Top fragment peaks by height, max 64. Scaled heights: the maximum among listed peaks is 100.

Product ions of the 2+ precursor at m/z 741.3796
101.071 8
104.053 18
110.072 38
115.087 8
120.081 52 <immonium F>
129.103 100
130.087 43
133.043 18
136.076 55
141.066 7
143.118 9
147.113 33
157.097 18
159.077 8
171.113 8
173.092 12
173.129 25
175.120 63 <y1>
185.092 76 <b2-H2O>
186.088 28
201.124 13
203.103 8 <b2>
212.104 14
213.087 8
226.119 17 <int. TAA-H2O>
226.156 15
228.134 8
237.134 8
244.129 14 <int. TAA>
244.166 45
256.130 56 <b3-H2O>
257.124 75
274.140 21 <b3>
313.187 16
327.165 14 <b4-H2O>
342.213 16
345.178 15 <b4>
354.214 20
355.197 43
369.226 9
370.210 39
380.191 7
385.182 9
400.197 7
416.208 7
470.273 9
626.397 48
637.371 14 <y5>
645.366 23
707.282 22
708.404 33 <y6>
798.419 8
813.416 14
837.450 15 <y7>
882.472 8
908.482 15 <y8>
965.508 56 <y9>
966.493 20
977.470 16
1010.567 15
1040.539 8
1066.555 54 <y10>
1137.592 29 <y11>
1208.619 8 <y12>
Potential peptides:
* TTAAATGAEATFTIR: 99%
Modifications: none
Formula: C63H104N18O23
Precursor mass error: -5.1 ppm
Matched intensity: 36%
Source protein: Carbamoyl phosphate synthase arginine-specific small chain (arg-2, P22572)
Protein positions: 46-60
Taxon: Neurospora crassa
Precursor neutral mass: 1480.745 Da

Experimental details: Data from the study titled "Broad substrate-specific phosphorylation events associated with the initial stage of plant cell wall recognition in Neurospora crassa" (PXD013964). Sample from Neurospora crassa. The sample: strain: FGSC 2489; genotype: wild type; medium: Vogel's salts, pre-grown on 2% sucrose; treatment: D-galacturonic acid + L-rhamnose; dose: 1 mM each; time: 2 minute. The proteins were cleaved with trypsin. Analysis was carried out on Q Exactive.